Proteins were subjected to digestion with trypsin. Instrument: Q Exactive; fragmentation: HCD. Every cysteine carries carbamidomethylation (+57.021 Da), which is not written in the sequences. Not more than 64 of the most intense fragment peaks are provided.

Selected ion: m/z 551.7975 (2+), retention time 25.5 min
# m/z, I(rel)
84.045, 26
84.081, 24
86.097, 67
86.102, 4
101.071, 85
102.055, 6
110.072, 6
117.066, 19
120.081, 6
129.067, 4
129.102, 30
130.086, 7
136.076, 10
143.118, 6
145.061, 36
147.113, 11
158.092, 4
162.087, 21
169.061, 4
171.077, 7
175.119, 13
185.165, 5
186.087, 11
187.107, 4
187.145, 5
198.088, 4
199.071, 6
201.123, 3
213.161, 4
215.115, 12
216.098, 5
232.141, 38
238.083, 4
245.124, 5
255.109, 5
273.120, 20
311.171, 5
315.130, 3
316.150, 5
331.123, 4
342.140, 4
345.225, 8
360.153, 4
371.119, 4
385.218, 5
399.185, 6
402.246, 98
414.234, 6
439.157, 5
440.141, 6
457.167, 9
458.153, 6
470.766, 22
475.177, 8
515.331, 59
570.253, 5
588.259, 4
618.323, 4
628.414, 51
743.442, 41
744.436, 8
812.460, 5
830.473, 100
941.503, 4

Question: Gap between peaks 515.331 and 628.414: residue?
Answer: The gap amounts to 113.083; the matching residue is leucine or isoleucine (L/I) at residue mass 113.084.

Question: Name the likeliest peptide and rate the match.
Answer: SGQSDLIGIGR (prob. 99%)

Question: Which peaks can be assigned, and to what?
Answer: 84.05 is immonium Q-NH3; 86.10 is immonium L/I; 101.07 is immonium Q; 117.07 is a2+; 145.06 is b2+; 158.09 is y1-NH3+; 175.12 is y1+; 186.09 is int. GQ; 198.09 is int. QS-H2O; 215.12 is y2-NH3+; 216.10 is int. QS; 232.14 is y2+; 245.12 is a3+; 255.11 is b3-H2O+; 273.12 is b3+; 316.15 is int. SDL; 331.12 is int. QSD; 342.14 is b4-H2O+; 345.23 is y3+; 360.15 is b4+; 385.22 is y4-NH3+; 402.25 is y4+; 457.17 is b5-H2O+; 458.15 is b5-NH3+; 470.77 is y9-H2O++; 475.18 is b5+; 515.33 is y5+; 570.25 is b6-H2O+; 588.26 is b6+; 628.41 is y6+; 743.44 is y7+; 812.46 is y8-H2O+; 830.47 is y8+; 941.50 is y9-NH3+

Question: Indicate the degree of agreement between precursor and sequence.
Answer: The m/z should be 551.7962 in theory, so the error is +2.4 ppm.

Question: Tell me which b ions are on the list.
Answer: b2, b3, b4, b5 and b6.